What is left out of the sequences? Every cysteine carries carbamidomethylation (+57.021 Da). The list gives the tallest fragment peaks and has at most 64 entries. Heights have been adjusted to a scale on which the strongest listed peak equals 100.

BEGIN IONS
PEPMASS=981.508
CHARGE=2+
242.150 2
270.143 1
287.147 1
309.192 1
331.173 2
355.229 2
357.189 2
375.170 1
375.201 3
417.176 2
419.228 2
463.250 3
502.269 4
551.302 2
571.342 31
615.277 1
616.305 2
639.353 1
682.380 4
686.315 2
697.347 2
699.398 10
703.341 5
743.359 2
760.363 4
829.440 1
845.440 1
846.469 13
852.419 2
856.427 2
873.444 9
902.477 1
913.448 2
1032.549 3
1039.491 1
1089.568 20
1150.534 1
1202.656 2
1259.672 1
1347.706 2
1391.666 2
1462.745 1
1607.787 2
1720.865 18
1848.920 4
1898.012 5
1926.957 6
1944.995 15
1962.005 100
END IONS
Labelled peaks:
mz,ion
1962.01,parent
1720.87,y14
1607.79,y13
852.42,y14-NH3++
615.28,y5-H2O
Leading candidate: KILFIFIDSDHTDNQR - 0.60; or ILQAKSQETSQNSKANSK - 0.15
Precursor neutral mass: 1961.001 Da

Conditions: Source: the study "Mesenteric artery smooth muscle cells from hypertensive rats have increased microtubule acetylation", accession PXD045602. The sample under study is from Rattus norvegicus. Conditions of this sample: material: mesenteric artery; extract: anti-acetylated tubulin immunoprecipitation, trypsin and Glu-C digest. Protein digestion was performed with trypsin. Spectra from timsTOF Pro. Where isotope peaks gave a fragment's charge, it was converted to its singly charged m/z.